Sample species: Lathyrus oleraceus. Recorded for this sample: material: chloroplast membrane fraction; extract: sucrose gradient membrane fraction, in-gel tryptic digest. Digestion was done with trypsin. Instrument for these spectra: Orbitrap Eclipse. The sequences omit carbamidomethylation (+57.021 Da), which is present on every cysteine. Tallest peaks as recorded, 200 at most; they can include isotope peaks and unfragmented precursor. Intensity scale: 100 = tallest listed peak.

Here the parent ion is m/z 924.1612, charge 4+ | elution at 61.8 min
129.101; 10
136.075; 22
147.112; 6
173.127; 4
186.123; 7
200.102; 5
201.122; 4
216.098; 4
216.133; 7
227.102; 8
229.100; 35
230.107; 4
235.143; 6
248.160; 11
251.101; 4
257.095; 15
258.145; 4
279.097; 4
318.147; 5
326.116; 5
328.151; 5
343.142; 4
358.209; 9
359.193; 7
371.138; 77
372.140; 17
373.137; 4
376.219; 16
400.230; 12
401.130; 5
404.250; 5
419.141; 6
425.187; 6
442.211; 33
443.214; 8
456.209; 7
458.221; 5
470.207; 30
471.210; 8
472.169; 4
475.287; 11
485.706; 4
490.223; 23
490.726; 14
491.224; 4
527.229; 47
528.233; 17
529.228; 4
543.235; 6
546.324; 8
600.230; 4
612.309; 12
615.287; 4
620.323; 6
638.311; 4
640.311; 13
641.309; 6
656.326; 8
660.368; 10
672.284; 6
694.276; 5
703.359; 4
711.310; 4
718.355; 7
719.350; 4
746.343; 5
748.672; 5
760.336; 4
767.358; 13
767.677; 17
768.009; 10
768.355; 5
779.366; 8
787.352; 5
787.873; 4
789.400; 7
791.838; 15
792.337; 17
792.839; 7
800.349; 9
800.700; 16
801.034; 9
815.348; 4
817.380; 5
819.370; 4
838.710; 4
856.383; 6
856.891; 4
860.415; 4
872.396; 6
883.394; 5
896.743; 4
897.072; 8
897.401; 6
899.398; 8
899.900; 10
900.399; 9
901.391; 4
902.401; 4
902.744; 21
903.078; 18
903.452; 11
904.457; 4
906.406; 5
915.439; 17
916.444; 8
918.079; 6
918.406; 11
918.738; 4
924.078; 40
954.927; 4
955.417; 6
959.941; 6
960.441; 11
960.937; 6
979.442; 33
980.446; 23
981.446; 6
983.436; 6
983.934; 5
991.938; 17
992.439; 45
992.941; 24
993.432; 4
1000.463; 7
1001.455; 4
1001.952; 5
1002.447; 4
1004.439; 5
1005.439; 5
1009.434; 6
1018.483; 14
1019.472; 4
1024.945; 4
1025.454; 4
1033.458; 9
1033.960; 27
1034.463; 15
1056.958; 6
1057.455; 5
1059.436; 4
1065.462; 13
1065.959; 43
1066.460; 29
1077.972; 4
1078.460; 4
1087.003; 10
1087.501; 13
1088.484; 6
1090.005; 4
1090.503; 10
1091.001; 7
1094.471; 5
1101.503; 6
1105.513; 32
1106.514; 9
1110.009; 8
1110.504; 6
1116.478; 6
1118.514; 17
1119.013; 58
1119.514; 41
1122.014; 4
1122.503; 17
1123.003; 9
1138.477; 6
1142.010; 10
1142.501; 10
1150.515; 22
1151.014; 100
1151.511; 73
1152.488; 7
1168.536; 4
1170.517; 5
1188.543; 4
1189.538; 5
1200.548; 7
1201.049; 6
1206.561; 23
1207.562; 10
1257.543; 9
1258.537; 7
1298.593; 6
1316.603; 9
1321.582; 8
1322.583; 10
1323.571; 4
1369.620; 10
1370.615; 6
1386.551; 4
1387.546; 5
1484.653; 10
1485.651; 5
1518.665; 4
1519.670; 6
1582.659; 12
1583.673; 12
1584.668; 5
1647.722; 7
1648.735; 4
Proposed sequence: LSPETQSEQTSQISDDTAQYDYTSDNENAVQTK [0.99]
Mods: none | Cleavages seen: 21 of 32 | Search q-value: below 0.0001 | Protein match: K(+) efflux antiporter 2 (KIW84_033671, A0A9D4XWH9) | Protein positions: 424-456 | Organism: Pisum sativum | Precursor neutral mass: 3692.616 Da | Residues whose order the peaks leave open: L1-S2, P3-Q6, S7-E8, I13-Q19
Ions assigned:
147.112: y1
248.160: y2
376.219: y3
475.287: y4
546.324: y5
660.368: y6
789.400: y7
903.452: y8
1018.483: y9
1105.513: y10
1206.561: y11
1369.620: y12
1484.653: y13
1647.722: y14
1519.670: y27^2
201.122: b2
656.326: b6
872.396: b8
1000.463: b9
1101.503: b10
1188.543: b11
1316.603: b12
129.101: y1-H2O
358.209: y3-H2O
359.193: y3-NH3
1088.484: y10-NH3
815.348: y14-H2O^2
638.311: b6-H2O
983.436: b9-NH3
1170.517: b11-H2O
1298.593: b12-H2O
173.127: a2
136.075: Y immonium
904.457: y8 iso1
1106.514: y10 iso1
1189.538: b11 iso1
1207.562: y11 iso1
1370.615: y12 iso1
1485.651: y13 iso1
1648.735: y14 iso1